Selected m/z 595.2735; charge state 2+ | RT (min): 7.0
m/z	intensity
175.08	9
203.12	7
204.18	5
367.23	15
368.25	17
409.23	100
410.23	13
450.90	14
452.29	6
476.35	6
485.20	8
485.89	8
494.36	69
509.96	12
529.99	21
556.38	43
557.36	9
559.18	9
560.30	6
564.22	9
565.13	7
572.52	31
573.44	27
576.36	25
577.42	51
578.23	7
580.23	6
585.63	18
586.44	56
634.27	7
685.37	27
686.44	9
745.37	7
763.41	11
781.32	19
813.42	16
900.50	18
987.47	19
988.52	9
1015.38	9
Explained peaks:
mz,ion
409.23,y3+ +PHR
556.38,y4+ +F
685.37,y5+ +E
813.42,y6+ +Q
900.50,y7+ +S
450.90,y7++
987.47,y8+ +S
494.36,y8++
529.99,y9++ +A
203.12,b2+ +MA
634.27,b6+
781.32,b7+ +F
1015.38,b9+ +PH
485.20,y8-H2O++
763.41,b7-H2O+
175.08,y1+ or a2+
586.44,precursor-H2O++
410.23,y3+ M+1
557.36,y4+ M+1
686.44,y5+ M+1
988.52,y8+ M+1
Call: MASSQEFPHR, probability 99%
Modifications: none
Precursor error: -1.8 ppm
Cleavages seen: 8 of 9
Protein match: AB hydrolase-1 domain-containing protein (Tb07.15M23.630, Q57Y49)
Location: 160-169
Species: Trypanosoma brucei
Precursor neutral mass: 1188.532 Da

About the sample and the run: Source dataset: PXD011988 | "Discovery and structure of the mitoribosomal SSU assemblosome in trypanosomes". Species sampled: Trypanosoma brucei brucei TREU927. Affinity-purified small subunit assembly intermediate of the Trypanosoma brucei mitochondrial ribosome was analysed by LC-MS/MS to inventory mitoribosomal proteins and maturation factors. The inventory supported a cryo-EM structure. No comparison groups are designed. Reduction (TCEP), alkylation (iodoacetamide), Lys-C and trypsin digestion, Sep-Pak tC18 cleanup; LC-MS/MS on LTQ Orbitrap Elite, 120,000 resolution MS1, ion trap fragmentation. Sample details: strain: TREU927; material: affinity-purified mitoribosomal small subunit assembly intermediate. Protein digestion was performed with trypsin. For these measurements the instrument was LTQ Orbitrap Elite. The fragment scans are low resolution (about ±0.5 m/z).